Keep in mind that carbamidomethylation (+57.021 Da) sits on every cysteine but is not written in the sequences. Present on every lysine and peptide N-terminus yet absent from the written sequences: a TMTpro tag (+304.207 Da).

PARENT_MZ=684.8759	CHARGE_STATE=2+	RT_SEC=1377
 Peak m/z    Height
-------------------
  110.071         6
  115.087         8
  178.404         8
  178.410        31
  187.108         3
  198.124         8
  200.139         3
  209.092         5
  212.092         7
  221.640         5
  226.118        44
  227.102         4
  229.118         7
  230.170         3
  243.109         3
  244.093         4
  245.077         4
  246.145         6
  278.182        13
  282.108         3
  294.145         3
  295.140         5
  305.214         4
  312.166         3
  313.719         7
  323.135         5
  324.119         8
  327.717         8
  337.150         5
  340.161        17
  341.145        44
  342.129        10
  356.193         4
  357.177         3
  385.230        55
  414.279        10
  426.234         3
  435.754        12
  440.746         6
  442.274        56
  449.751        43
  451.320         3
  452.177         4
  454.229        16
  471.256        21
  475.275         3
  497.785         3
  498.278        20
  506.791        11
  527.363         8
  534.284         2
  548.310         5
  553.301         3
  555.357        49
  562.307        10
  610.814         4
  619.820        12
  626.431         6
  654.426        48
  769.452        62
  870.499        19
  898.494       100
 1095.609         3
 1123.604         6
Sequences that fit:
#1 HLVDEPQNL	very strong
Elemental formula: C54[13C]7H98N14[15N]2O19 | Share of listed intensity explained: 75% | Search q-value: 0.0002 | From protein: Albumin (ALB, P02769) | Protein positions: 402-410 | Species: Bos taurus | Specificity: one end was not made by the enzyme | Residues the ladder does not order: N8-L9
Identified fragments: 110.07 [imm(H)], 198.12 [int. PQ-CO], 209.09 [int. EP-H2O], 226.12 [int. PQ], 227.10 [int. EP], 229.12 [y2-NH3], 243.11 [int. QN], 245.08 [int. DE], 246.15 [y2], 305.21 [tag ion], 324.12 [int. DEP-H2O], 340.16 [int. PQN], 342.13 [int. DEP], 356.19 [y3-H2O], 357.18 [y3-NH3], 385.23 [b4++], 414.28 [a1], 440.75 [b5-H2O++], 442.27 [b1], 449.75 [b5++], 454.23 [y4-NH3], 471.26 [y4], 498.28 [b6++], 527.36 [a2], 553.30 [b7-H2O++], 555.36 [b2], 562.31 [b7++], 610.81 [b8-NH3++], 626.43 [a3], 654.43 [b3], 769.45 [b4], 870.50 [a5], 898.49 [b5], 1095.61 [a7], 1123.60 [b7]

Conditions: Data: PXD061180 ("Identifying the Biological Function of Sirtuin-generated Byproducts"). Material from Homo sapiens was analysed. Recorded for this sample: strain: HCT116; material: cell lysate; extract: soluble fraction after 48-58 °C heat gradient; multiplexed treatments: water control, O-acetyl-ADP-ribose, ADP-ribose, nicotinamide, NAD, AMP (1 mM each). Proteolysis was carried out with trypsin. These are HCD spectra acquired on Orbitrap Fusion Lumos.